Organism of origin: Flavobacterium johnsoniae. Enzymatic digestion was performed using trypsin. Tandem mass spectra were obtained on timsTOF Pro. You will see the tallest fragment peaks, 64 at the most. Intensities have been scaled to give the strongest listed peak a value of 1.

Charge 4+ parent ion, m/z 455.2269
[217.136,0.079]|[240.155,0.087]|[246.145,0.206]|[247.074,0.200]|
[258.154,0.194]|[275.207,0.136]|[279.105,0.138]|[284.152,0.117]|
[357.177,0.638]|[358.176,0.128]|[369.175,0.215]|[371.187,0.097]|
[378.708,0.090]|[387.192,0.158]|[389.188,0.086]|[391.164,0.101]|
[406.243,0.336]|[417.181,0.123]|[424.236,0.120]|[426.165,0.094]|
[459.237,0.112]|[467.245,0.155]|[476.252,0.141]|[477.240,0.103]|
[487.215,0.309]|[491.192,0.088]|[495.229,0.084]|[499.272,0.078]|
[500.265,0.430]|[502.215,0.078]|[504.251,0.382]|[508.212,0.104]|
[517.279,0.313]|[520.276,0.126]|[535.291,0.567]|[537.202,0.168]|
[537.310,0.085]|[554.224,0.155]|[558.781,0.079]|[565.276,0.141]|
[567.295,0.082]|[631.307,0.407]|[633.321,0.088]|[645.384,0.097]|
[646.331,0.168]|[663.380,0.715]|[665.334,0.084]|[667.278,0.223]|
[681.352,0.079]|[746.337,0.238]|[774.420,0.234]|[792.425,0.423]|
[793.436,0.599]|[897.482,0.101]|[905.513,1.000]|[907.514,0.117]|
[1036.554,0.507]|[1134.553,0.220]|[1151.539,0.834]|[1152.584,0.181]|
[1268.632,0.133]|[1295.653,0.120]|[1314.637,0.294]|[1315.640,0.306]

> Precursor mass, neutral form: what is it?
Subtract 1.00728 from the m/z and multiply the result by 4: 1816.878 Da.

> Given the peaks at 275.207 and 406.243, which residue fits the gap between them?
The gap equals 131.036 and corresponds to methionine (M), which has a residue mass of 131.040.

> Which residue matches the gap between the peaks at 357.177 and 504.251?
The gap amounts to 147.074; the matching residue is phenylalanine (F) at residue mass 147.068.

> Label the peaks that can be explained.
y2	275.21
y3	406.24
y4	535.29
y5	663.38
y6	792.43
y7	905.51
y8	1036.55
y10	1314.64
b3	357.18
b4	504.25
y4-H2O	517.28
y5-H2O	645.38
y6-H2O	774.42
y9-NH3	1134.55
y9-H2O(2+)	567.30
b4-NH3	487.22
a4	476.25
int(DM)	247.07
int(KEM)	389.19
int(DQF)	391.16
int(FYD)	426.17
int(DQFY)	554.22
y10 iso1	1315.64

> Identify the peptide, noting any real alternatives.
1. IDQFYDMIEKEMKK (0.99)

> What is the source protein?
Chemotaxis protein MotB (SAMN05444388_11065, A0A1M5SNU0), residues 261 to 274; number of other genes with the same peptide: 1.